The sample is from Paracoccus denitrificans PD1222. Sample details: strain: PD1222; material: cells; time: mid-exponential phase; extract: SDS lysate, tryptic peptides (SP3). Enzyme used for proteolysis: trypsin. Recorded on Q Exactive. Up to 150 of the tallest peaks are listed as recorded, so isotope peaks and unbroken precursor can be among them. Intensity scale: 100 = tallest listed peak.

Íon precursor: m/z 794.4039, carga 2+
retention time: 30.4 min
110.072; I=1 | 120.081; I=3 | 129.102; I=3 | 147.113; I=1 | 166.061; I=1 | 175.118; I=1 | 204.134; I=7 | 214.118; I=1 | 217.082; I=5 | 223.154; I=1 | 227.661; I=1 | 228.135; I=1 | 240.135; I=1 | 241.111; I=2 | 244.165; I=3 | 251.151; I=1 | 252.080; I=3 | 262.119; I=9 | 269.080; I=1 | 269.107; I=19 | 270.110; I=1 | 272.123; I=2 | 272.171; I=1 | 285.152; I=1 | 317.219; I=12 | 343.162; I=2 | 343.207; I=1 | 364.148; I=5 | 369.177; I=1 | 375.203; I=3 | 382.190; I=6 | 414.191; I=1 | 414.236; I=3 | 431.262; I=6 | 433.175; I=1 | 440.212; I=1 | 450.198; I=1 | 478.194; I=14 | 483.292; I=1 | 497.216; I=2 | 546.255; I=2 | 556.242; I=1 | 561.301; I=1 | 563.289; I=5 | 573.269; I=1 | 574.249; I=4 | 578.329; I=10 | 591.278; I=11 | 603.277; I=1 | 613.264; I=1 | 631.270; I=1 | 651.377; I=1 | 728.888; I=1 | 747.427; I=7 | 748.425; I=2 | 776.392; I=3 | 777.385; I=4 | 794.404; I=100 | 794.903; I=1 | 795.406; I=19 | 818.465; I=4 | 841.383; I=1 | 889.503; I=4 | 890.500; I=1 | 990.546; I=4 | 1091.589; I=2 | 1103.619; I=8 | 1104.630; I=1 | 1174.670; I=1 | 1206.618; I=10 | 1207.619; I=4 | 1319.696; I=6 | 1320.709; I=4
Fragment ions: y1 +R (175.12); y2 +P (272.17); y3 +A (343.21); y7 (747.43); y8 +A (818.47); y9 +A (889.50); y10 +T (990.55); y11 +T (1091.59); y12 +D (1206.62); y13 +I (1319.70); y14^2 +H (728.89); b2 +MH (269.11); b3 +I (382.19); b4 +D (497.22); b8 (841.38); a2 (241.11); precursor^2 (794.40); int(AAP) (240.14); imm H (110.07); b2 iso1 (270.11); y7 iso1 (748.43); precursor^2 iso1 (794.90); y9 iso1 (890.50); y12 iso1 (1207.62); y13 iso1 (1320.71)
Ranking:
- MHIDTTAAPVAHAPR | 0.99
Mods: none
Formula: C68H110N22O20S
Calculated monoisotopic mass: 1586.7987 Da
Precursor error: -3.5 ppm
Explained intensity: 52%
Backbone bonds with an ion: 11 of 14
Organism: Paracoccus denitrificans
Neutral mass: 1586.793 Da
Residues whose order the peaks leave open: P9-H12